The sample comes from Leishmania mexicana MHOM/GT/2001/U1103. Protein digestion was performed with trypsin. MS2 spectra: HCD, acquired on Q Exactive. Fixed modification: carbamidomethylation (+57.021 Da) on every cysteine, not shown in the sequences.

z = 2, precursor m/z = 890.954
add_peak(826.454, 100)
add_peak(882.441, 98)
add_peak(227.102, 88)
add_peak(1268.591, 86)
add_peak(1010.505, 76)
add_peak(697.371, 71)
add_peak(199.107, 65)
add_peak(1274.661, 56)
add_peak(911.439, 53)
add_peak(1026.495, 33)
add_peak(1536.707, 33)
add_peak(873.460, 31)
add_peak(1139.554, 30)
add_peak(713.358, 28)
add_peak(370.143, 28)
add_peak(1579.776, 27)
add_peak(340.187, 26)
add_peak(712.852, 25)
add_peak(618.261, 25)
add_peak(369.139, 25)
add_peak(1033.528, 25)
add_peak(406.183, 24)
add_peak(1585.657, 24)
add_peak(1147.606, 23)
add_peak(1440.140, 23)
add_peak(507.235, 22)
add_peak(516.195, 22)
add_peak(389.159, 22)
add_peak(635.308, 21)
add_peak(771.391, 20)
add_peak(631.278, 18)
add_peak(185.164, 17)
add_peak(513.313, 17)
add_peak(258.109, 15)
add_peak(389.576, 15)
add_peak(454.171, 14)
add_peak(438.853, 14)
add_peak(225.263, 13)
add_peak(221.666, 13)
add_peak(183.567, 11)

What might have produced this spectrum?
KVEREEVYLQTCAR (confident)

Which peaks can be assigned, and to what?
340.187 b3-NH3; 389.159 y3-NH3; 406.183 y3; 507.235 y4; 513.313 b4; 618.261 y5-NH3; 712.852 y11^2; 713.358 y11^2+i; 771.391 b6; 882.441 parent-NH3^2; 911.439 y7; 1010.505 y8; 1033.528 b8; 1139.554 y9; 1268.591 y10; 1274.661 b10; 1536.707 y12-NH3

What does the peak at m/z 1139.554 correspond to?
Identity of m/z 1139.554: y9 - the last 9 residues (EVYLQTCAR), charge 1+.

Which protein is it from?
Dynein (LMXM_31_1060, E9B2N1), residues 100 to 113.